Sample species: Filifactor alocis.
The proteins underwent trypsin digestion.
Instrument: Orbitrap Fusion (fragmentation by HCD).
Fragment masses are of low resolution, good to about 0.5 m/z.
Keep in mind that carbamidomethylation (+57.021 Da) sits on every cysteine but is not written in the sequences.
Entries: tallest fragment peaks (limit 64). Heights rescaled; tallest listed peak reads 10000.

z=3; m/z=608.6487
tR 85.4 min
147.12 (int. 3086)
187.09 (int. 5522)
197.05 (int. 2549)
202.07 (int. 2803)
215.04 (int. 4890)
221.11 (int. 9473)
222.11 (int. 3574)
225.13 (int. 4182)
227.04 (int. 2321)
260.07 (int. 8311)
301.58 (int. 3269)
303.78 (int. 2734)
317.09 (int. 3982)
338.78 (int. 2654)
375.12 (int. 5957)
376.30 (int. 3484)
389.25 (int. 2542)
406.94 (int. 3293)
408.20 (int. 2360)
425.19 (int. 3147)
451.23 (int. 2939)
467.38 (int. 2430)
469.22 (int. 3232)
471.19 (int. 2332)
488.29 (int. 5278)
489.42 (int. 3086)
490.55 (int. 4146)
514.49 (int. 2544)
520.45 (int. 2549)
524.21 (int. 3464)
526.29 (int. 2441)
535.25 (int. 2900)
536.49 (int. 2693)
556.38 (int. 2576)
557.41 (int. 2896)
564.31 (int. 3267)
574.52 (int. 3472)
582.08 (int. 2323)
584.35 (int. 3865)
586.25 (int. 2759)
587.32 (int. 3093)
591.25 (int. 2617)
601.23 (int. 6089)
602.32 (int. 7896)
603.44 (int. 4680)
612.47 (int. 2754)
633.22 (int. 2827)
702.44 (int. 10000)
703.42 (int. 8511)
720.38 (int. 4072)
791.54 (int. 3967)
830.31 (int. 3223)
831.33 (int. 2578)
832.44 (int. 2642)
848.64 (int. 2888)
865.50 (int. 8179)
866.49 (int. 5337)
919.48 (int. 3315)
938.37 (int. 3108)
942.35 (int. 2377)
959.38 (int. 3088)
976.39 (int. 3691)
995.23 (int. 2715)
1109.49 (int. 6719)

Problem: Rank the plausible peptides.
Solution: ITASNDLDEYTLIDLK [99%]

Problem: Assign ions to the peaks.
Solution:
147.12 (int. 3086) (y1)
187.09 (int. 5522) (a2)
197.05 (int. 2549) (b2-H2O)
202.07 (int. 2803) (?)
215.04 (int. 4890) (b2)
221.11 (int. 9473) (?)
222.11 (int. 3574) (?)
225.13 (int. 4182) (?)
227.04 (int. 2321) (?)
260.07 (int. 8311) (y2)
301.58 (int. 3269) (?)
303.78 (int. 2734) (?)
317.09 (int. 3982) (?)
338.78 (int. 2654) (?)
375.12 (int. 5957) (y3)
376.30 (int. 3484) (?)
389.25 (int. 2542) (?)
406.94 (int. 3293) (?)
408.20 (int. 2360) (?)
425.19 (int. 3147) (?)
451.23 (int. 2939) (?)
467.38 (int. 2430) (?)
469.22 (int. 3232) (?)
471.19 (int. 2332) (y4-NH3 or b9-H2O(2+))
488.29 (int. 5278) (y4)
489.42 (int. 3086) (?)
490.55 (int. 4146) (?)
514.49 (int. 2544) (?)
520.45 (int. 2549) (?)
524.21 (int. 3464) (?)
526.29 (int. 2441) (?)
535.25 (int. 2900) (?)
536.49 (int. 2693) (?)
556.38 (int. 2576) (?)
557.41 (int. 2896) (?)
564.31 (int. 3267) (?)
574.52 (int. 3472) (?)
582.08 (int. 2323) (?)
584.35 (int. 3865) (?)
586.25 (int. 2759) (?)
587.32 (int. 3093) (?)
591.25 (int. 2617) (?)
601.23 (int. 6089) (y5)
602.32 (int. 7896) (b6)
603.44 (int. 4680) (?)
612.47 (int. 2754) (b11(2+))
633.22 (int. 2827) (?)
702.44 (int. 10000) (y6)
703.42 (int. 8511) (?)
720.38 (int. 4072) (?)
791.54 (int. 3967) (?)
830.31 (int. 3223) (b8)
831.33 (int. 2578) (?)
832.44 (int. 2642) (?)
848.64 (int. 2888) (?)
865.50 (int. 8179) (y7)
866.49 (int. 5337) (y7 M+1)
919.48 (int. 3315) (?)
938.37 (int. 3108) (?)
942.35 (int. 2377) (?)
959.38 (int. 3088) (b9)
976.39 (int. 3691) (?)
995.23 (int. 2715) (?)
1109.49 (int. 6719) (y9)

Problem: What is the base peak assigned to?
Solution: Peak m/z 702.44 -> y6: the last 6 residues (TLIDLK), charge 1+.